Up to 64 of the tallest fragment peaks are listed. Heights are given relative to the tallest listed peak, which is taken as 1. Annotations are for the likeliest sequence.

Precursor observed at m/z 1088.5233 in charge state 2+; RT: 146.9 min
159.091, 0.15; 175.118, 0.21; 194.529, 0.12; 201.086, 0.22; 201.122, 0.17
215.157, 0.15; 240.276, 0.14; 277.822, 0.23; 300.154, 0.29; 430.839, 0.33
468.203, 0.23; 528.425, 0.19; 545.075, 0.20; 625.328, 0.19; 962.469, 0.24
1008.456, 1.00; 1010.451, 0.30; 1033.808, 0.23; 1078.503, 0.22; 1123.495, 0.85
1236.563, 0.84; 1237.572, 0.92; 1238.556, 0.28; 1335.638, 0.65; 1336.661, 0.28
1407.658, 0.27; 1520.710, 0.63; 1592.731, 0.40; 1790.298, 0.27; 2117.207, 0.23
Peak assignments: 1008.456 y9 | 1237.572 y11 iso1 | 1123.495 y10 | 1236.563 y11 | 1335.638 y12 | 1520.710 y14 | 300.154 b3 | 468.203 b5-H2O | 201.086 b2 | 175.118 y1 | 201.122 internal LS
Match: AEVADVANAVIDGADC(+57.02)VMLSR (confidence 90%)
Modifications: carbamidomethylation on C16
Formula: C89H150N26O33S2
Calculated mass: 2175.0300 Da
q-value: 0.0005
Taxon: Mytilus edulis
Neutral mass: 2175.032 Da
Residues the ladder does not order: A1-E2, A4-A7, N8-A9, G13-S20

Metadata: Organism of origin: Mytilus edulis. Digestive gland mitochondria; Pro-Q Diamond phosphoprotein enrichment; short SDS-PAGE, in-gel reduction, alkylation, trypsin digestion, StageTip cleanup; nano-LC reversed phase ESI-MS/MS on Q Exactive Plus, label-free. Recorded for this sample: material: digestive gland mitochondria; extract: phosphoprotein enrichment; treatment: normoxic control. Protein cleavage by trypsin.